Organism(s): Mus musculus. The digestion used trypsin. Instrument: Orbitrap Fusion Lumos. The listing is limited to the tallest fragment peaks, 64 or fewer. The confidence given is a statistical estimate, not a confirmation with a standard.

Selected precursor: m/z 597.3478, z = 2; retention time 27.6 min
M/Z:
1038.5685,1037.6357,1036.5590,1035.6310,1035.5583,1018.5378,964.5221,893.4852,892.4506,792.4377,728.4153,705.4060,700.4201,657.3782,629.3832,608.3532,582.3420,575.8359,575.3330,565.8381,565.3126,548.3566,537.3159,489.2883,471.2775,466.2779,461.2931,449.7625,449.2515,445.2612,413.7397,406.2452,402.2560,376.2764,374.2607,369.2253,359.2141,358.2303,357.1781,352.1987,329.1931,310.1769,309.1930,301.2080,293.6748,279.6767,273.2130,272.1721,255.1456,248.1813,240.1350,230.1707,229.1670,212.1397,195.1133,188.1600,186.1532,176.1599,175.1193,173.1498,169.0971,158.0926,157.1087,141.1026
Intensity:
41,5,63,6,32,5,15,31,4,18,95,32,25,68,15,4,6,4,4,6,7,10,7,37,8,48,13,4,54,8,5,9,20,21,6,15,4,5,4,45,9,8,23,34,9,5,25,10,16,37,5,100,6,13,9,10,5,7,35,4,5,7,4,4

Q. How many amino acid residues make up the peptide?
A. Number of residues: 10.

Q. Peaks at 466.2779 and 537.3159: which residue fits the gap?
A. Peak-to-peak difference 71.0380; matches alanine (A), residue mass 71.0371.

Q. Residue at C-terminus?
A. R, that is, arginine.

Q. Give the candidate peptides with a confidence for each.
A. (tmt)-ATSPAAPPPR, almost certain, 99%

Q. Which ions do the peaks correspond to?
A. y1 175.1193, y2 272.1721, y3 369.2253, y4 466.2779, y5 537.3159, y6 608.3532, y7 705.4060, y8 792.4377, y9 893.4852, b1 301.2080, b2 402.2560, b3 489.2883, b5 657.3782, b6 728.4153, y1-H2O 157.1087, y1-NH3 158.0926, y2-NH3 255.1456, y3-NH3 352.1987, y4-NH3 449.2515, b3-H2O 471.2775, a1 273.2130, a2 374.2607, a3 461.2931, a5 629.3832, a6 700.4201, internal PA-CO 141.1026, internal PA 169.0971, internal PP 195.1133, internal PAA 240.1350, internal TSPA 357.1781, intact tag 230.1707